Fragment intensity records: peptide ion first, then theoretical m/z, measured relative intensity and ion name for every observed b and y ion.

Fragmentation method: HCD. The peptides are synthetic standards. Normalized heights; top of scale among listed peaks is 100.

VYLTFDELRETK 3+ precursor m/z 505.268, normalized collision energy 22
147.113 (1) "y1+"
248.160 (2) "y2+"
263.139 (18) "b2+"
323.698 (1) "y5++"
376.223 (2) "b3+"
388.219 (1) "y6++"
445.733 (1) "y7++"
519.267 (6) "y8++"
569.791 (25) "y9++"
626.333 (100) "y10++"
646.388 (1) "y5+"
707.864 (32) "y11++"
775.431 (1) "y6+"
890.458 (1) "y7+"
1037.526 (1) "y8+"
1138.574 (1) "y9+"

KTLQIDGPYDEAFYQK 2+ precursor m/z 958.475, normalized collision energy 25
147.113 (15) "y1+"
230.150 (7) "b2+"
275.171 (28) "y2+"
343.234 (10) "b3+"
438.235 (39) "y3+"
471.293 (12) "b4+"
566.288 (1) "b10++"
584.377 (39) "b5+"
585.303 (21) "y4+"
630.809 (6) "b11++"
656.340 (18) "y5+"
666.328 (9) "b12++"
699.404 (100) "b6+"
739.862 (6) "b13++"
756.425 (10) "b7+"
785.383 (28) "y6+"
787.362 (3) "y13++"
821.393 (3) "b14++"
843.904 (5) "y14++"
885.423 (7) "b15++"
894.428 (11) "y15++"
900.410 (8) "y7+"
1016.541 (5) "b9+"
1063.473 (2) "y8+"
1131.568 (16) "b10+"
1160.526 (15) "y9+"
1217.547 (81) "y10+"
1260.611 (8) "b11+"
1331.648 (14) "b12+"
1332.574 (44) "y11+"
1445.658 (26) "y12+"
1478.716 (22) "b13+"
1573.717 (9) "y13+"
1641.780 (13) "b14+"
1686.801 (7) "y14+"
1769.838 (5) "b15+"
1787.849 (4) "y15+"

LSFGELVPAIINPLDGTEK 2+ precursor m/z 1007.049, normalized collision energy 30
201.123 (1) "b2+"
434.225 (3) "y4+"
534.256 (9) "b5+"
634.348 (4) "y12++"
647.340 (9) "b6+"
746.408 (7) "b7+"
759.388 (14) "y7+"
873.431 (8) "y8+"
986.515 (6) "y9+"
1099.599 (3) "y10+"
1170.636 (2) "y11+"
1267.689 (100) "y12+"
1366.758 (12) "y13+"
1479.842 (5) "y14+"

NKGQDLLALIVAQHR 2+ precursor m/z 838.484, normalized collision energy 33
175.119 (51) "y1+"
243.145 (27) "b2+"
300.167 (17) "b3+"
312.178 (7) "y2+"
428.225 (13) "b4+"
440.236 (11) "y3+"
511.274 (42) "y4+"
543.252 (23) "b5+"
610.342 (54) "y5+"
656.336 (13) "b6+"
717.415 (7) "y13++"
723.426 (47) "y6+"
769.420 (16) "b7+"
836.510 (53) "y7+"
840.457 (12) "b8+"
907.547 (100) "y8+"
953.541 (7) "b9+"
1020.631 (61) "y9+"
1248.742 (41) "y11+"
1376.801 (15) "y12+"
1433.822 (59) "y13+"

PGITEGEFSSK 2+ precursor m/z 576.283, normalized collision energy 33
147.113 (20) "y1+"
155.081 (100) "b2+"
234.145 (13) "y2+"
268.166 (26) "b3+"
321.177 (18) "y3+"
369.213 (7) "b4+"
468.245 (19) "y4+"
498.256 (8) "b5+"
597.288 (3) "y5+"
654.309 (29) "y6+"
684.320 (6) "b7+"
783.352 (20) "y7+"
884.400 (60) "y8+"
997.484 (16) "y9+"
1054.505 (40) "y10+"

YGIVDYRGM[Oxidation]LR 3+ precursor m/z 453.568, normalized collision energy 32
175.119 (13) "y1+"
221.092 (23) "b2+"
288.203 (2) "y2+"
324.684 (1) "y5++"
334.176 (5) "b3+"
406.216 (96) "y6++"
463.729 (15) "y7++"
492.260 (4) "y4+"
513.263 (31) "y8++"
569.805 (27) "y9++"
598.316 (100) "y10++"

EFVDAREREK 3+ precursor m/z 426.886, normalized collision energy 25
147.113 (1) "y1+"
216.632 (1) "y3++"
276.155 (1) "y2+"
277.118 (1) "b2+"
281.153 (1) "y4++"
359.204 (2) "y5++"
376.187 (1) "b3+"
394.722 (50) "y6++"
432.257 (1) "y3+"
452.236 (100) "y7++"
491.214 (1) "b4+"
501.770 (79) "y8++"
561.299 (1) "y4+"
566.773 (6) "b9++"
575.304 (8) "y9++"

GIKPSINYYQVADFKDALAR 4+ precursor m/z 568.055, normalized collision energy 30
171.113 (17) "b2+"
175.119 (14) "y1+"
242.150 (3) "b5++"
246.156 (8) "y2+"
299.208 (8) "b3+"
337.203 (8) "y6++"
355.713 (11) "b7++"
359.240 (6) "y3+"
410.737 (64) "y7++"
430.277 (26) "y4+"
437.245 (13) "b8++"
466.245 (7) "y12+++"
468.251 (18) "y8++"
483.293 (17) "b5+"
503.769 (58) "y9++"
518.777 (3) "b9++"
520.600 (5) "y13+++"
545.304 (51) "y5+"
553.304 (100) "y10++"
582.806 (4) "b10++"
596.377 (25) "b6+"
617.333 (92) "y11++"
632.340 (6) "b11++"
657.671 (28) "y17+++"
673.399 (20) "y6+"
698.865 (99) "y12++"
700.369 (13) "y18+++"
710.420 (58) "b7+"
780.396 (43) "y13++"
820.468 (21) "y7+"
837.418 (14) "y14++"
873.483 (40) "b8+"
935.495 (23) "y8+"
937.476 (7) "y16++"
986.002 (14) "y17++"
1006.532 (36) "y9+"
1105.600 (16) "y10+"
1106.592 (11) "y19++"

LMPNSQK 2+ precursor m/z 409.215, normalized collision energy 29
147.113 (5) "y1+"
245.132 (8) "b2+"
275.171 (3) "y2+"
287.153 (32) "y5++"
352.673 (1) "y6++"
362.203 (15) "y3+"
476.246 (12) "y4+"
573.299 (100) "y5+"
704.340 (6) "y6+"

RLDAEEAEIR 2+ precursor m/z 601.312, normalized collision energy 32
175.119 (42) "y1+"
270.192 (5) "b2+"
288.203 (100) "y2+"
385.219 (39) "b3+"
393.193 (1) "b7++"
456.257 (1) "b4+"
488.283 (16) "y4+"
585.299 (11) "b5+"
617.325 (10) "y5+"
714.342 (20) "b6+"
746.368 (4) "y6+"
785.379 (15) "b7+"
817.405 (38) "y7+"
914.421 (95) "b8+"
932.432 (13) "y8+"
1027.505 (13) "b9+"
1045.516 (15) "y9+"

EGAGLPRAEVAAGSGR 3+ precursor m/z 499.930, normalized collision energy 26
175.119 (1) "y1+"
187.071 (3) "b2+"
224.119 (1) "y5++"
232.140 (1) "y2+"
258.108 (1) "b3+"
259.638 (2) "y6++"
309.172 (1) "y7++"
315.130 (1) "b4+"
319.172 (3) "y3+"
376.194 (23) "y4+"
428.214 (1) "b5+"
447.231 (25) "y5+"
487.262 (1) "y10++"
490.762 (1) "b10++"
518.268 (20) "y6+"
535.789 (100) "y11++"
592.331 (6) "y12++"
617.337 (4) "y7+"
620.841 (23) "y13++"
656.360 (11) "y14++"
684.871 (9) "y15++"
746.379 (1) "y8+"
752.405 (1) "b8+"
817.416 (1) "y9+"
881.448 (1) "b9+"
980.516 (1) "b10+"
1051.553 (1) "b11+"